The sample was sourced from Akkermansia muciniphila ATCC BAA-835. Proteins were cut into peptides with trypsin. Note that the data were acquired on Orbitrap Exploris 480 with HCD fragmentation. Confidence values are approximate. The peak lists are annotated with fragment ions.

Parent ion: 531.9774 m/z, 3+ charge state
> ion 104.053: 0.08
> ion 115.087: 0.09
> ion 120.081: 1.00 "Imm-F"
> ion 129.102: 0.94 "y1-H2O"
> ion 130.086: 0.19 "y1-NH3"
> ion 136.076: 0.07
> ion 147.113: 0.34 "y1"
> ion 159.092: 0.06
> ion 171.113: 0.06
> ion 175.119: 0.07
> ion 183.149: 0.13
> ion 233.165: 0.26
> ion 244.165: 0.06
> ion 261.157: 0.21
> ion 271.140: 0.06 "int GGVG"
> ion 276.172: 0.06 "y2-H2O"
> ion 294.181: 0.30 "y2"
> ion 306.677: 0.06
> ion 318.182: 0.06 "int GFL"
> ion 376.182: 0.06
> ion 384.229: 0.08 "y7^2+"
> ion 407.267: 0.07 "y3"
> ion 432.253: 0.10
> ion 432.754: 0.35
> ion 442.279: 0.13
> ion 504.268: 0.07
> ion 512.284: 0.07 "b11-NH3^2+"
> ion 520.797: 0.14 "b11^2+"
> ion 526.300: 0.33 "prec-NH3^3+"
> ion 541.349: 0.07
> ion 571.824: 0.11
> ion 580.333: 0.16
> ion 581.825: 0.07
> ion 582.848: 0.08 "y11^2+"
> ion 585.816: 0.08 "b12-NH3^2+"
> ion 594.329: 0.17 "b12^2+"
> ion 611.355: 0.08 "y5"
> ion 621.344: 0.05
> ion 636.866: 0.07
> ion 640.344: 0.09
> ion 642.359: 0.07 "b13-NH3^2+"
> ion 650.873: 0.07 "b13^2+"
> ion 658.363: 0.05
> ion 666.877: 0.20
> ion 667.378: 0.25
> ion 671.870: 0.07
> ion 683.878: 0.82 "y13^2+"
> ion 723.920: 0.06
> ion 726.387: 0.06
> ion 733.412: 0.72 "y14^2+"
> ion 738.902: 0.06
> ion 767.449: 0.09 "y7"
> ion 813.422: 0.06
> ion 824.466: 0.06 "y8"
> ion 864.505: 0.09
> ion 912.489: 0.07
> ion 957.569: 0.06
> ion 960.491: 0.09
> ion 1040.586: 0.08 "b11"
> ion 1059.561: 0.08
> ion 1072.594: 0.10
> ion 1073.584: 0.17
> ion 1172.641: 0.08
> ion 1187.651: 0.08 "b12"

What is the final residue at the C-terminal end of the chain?
K = lysine.

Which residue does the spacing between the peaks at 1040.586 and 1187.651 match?
The match is phenylalanine (F): gap 147.065, residue mass 147.068.

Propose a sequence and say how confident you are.
KVSDRLAGGVGFLFK
Probability: 99%

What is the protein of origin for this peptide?
Dihydrolipoyl dehydrogenase (Amuc_1689, B2UM63), residues 88 to 102.

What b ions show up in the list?
b11, b12 and b13.